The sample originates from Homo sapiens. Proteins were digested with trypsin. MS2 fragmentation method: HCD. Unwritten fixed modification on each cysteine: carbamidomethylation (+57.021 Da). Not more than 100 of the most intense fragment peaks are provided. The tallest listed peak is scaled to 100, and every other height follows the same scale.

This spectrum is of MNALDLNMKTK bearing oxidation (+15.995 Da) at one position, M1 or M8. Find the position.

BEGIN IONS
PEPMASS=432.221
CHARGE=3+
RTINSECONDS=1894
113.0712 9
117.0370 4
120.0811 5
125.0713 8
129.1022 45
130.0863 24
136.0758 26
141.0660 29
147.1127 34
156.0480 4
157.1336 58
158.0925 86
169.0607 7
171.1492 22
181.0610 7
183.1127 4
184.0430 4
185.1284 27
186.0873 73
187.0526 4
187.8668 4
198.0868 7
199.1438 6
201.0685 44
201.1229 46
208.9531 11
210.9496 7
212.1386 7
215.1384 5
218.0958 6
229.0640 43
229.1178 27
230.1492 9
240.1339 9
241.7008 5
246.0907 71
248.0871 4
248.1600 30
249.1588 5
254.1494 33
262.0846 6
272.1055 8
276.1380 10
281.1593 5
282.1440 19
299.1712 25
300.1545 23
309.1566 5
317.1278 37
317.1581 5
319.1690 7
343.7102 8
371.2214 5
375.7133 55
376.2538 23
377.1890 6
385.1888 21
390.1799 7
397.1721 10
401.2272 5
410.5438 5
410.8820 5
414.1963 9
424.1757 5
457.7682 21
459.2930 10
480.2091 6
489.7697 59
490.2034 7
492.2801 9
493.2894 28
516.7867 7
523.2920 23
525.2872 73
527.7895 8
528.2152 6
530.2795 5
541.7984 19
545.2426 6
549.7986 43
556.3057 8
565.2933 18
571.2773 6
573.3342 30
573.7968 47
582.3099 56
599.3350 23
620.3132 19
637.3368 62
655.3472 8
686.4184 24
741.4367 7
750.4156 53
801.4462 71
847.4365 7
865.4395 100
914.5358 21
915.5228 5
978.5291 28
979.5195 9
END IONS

For b2 at 246.0907, y9 2+ at 525.2872 and y7 at 865.4395, M8 gives a match and placement on M1 gives none. It is on M8, making the peptide MNALDLNM[Oxidation]KTK.

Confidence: 0.99
Annotated peaks:
- y1-H2O, 129.1022
- y1-NH3, 130.0863
- y1, 147.1127
- int. AL-CO, 157.1336
- int. NA-CO, 158.0925
- int. AL, 185.1284
- int. NA, 186.0873
- int. LD-CO, 201.1229
- a2, 218.0958
- b2-NH3, 229.0640
- int. LD, 229.1178
- y2-H2O, 230.1492
- b2, 246.0907
- y2, 248.1600
- int. NM[Oxidation], 262.0846
- int. M[Oxidation]K, 276.1380
- int. NAL, 299.1712
- int. ALD, 300.1545
- b3, 317.1278
- y5 2+, 319.1690
- y6 2+, 375.7133
- y3, 376.2538
- int. NM[Oxidation]K, 390.1799
- int. NALD, 414.1963
- y8-CH4SO 2+, 457.7682
- y4-CH4SO, 459.2930
- y8 2+, 489.7697
- y9-CH4SO 2+, 493.2894
- y4, 523.2920
- y9 2+, 525.2872
- b5-NH3, 528.2152
- b5, 545.2426
- y5-CH4SO, 573.3342
- y10-NH3 2+, 573.7968
- y10 2+, 582.3099
- y5-NH3, 620.3132
- y5, 637.3368
- y6-CH4SO, 686.4184
- y6, 750.4156
- y7-CH4SO, 801.4462
- y7-H2O, 847.4365
- y7, 865.4395
- y8-CH4SO, 914.5358
- y8, 978.5291